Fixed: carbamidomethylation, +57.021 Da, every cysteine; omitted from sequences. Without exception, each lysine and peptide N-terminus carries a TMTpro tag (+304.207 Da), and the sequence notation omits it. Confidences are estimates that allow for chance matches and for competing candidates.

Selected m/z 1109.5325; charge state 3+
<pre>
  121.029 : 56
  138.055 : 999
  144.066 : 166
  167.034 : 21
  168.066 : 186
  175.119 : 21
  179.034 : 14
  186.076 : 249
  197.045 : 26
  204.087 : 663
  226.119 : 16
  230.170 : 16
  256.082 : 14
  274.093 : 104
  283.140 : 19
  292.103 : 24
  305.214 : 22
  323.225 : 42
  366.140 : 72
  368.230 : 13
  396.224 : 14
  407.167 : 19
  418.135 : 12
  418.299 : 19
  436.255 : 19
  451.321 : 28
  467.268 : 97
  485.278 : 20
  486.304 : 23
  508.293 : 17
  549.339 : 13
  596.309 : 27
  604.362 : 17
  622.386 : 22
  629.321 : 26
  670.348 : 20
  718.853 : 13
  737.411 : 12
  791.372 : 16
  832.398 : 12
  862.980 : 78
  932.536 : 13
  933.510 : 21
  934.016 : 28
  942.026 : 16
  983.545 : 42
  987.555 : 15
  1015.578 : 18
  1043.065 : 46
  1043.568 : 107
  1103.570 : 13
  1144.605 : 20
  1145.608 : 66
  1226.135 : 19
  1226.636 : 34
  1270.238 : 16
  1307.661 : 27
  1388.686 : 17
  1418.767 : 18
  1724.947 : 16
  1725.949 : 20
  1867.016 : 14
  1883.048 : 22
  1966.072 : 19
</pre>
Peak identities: 175.119 = y(1); 486.304 = y(4); 436.255 = b(1); 549.339 = b(2); 1015.578 = y(9)-H2O; 508.293 = y(9)-H2O²⁺; 138.055 = HexNAc fragment; 144.066 = HexNAc fragment; 168.066 = HexNAc-2H2O; 186.076 = HexNAc-H2O; 204.087 = HexNAc; 366.140 = HexHexNAc; 1043.065 = Y1²⁺; 1144.605 = Y2²⁺; 305.214 = tag ion; 1043.568 = Y1²⁺ isotope
Interpretation: MIENGSLSFLPTLR plus an N-glycan near 1445 Da; its composition is open (0.90)
Measured neutral mass: 3325.576 Da

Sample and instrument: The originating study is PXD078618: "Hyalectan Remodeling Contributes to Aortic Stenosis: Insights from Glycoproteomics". This one is from Homo sapiens. Sample conditions: material: aortic valve leaflet; extract: guanidine HCl extract, glycopeptide enriched (HILIC-Z); multiplexed groups: control valve, noncalcified and calcified regions of diseased valve, pooled reference. Cleavage enzyme: trypsin. Spectra were acquired by HCD fragmentation; the instrument was Orbitrap Ascend.